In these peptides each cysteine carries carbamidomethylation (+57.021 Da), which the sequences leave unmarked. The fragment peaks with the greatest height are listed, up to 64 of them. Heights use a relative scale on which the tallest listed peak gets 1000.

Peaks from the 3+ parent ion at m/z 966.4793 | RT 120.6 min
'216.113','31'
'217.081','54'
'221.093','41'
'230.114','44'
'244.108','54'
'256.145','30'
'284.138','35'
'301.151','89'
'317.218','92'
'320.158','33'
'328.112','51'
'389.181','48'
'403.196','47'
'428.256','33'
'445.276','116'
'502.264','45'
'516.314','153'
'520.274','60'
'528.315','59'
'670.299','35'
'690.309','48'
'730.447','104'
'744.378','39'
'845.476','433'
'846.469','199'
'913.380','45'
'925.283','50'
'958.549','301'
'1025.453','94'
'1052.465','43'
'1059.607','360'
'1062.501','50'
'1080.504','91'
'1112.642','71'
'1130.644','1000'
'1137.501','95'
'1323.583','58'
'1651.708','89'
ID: YGVSITDACIGWEDTVATLDTLAQAVK (almost certain)
Precursor error: -0.1 ppm
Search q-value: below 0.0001
Source protein: Phospho-2-dehydro-3-deoxyheptonate aldolase (SMACR_08477, A0A8S8ZI64)
Residues: 338-364
Observed mass: 2896.416 Da
Interpreted peaks:
- 1130.644: y(11)
- 845.476: y(8)
- 1059.607: y(10)
- 958.549: y(9)
- 516.314: y(5)
- 445.276: y(4)
- 730.447: y(7)
- 317.218: y(3)
- 1080.504: b(10)
- 1112.642: y(11)-H2O
- 520.274: b(5)
- 1323.583: b(12)
- 217.081: internal TD
- 244.108: internal GW
- 1062.501: b(10)-H2O
- 389.181: b(4)-H2O
- 502.264: b(5)-H2O
- 221.093: b(2)
- 320.158: b(3)
- 428.256: y(4)-NH3
- 216.113: internal GW-CO

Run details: Organism of origin: Sordaria macrospora. Conditions of this sample: strain: R19027 (wild type); genotype: wild type; genome: PRJNA391581; material: mycelium; time: 7 days; medium: BMM liquid medium; method: trypsin digestion, pH 8. Proteins were cut into peptides with trypsin.